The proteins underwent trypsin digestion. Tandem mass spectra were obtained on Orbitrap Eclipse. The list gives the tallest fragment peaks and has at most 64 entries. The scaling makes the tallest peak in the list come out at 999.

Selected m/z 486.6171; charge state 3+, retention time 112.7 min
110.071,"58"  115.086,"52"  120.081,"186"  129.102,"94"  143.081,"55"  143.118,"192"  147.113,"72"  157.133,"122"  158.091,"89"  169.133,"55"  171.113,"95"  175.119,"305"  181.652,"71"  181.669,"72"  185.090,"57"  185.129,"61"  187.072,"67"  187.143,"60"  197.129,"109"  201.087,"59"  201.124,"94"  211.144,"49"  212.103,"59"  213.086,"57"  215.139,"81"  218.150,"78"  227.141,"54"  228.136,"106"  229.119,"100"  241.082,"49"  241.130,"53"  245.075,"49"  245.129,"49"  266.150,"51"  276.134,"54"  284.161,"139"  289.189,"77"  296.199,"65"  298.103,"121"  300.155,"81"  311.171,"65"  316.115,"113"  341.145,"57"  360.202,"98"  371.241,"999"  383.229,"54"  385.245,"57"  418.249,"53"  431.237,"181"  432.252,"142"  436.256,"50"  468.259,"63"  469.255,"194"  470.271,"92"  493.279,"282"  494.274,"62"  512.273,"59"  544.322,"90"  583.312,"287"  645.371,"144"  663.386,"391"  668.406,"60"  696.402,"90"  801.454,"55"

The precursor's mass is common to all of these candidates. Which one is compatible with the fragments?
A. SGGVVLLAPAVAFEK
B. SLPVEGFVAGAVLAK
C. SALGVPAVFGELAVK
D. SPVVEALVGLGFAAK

D, namely SPVVEALVGLGFAAK. In terms of matched b and y ions, the counts are 1 for A, 4 for B, 1 for C and 12 for D.

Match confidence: 99%
Matched peaks: y7 663.386, b6 583.312, y5 493.279, Imm-F 120.081, b3 284.161, int GLG 228.136, y2-NH3 201.124, y1-H2O 129.102, b7 696.402, int VEA 300.155, y2 218.150, y3 289.189, y1 147.113, int PVV 296.199, b5 512.273, b2 185.090, b4 383.229, int GFA 276.134, y4-H2O 418.249, b3-H2O 266.150, y4 436.256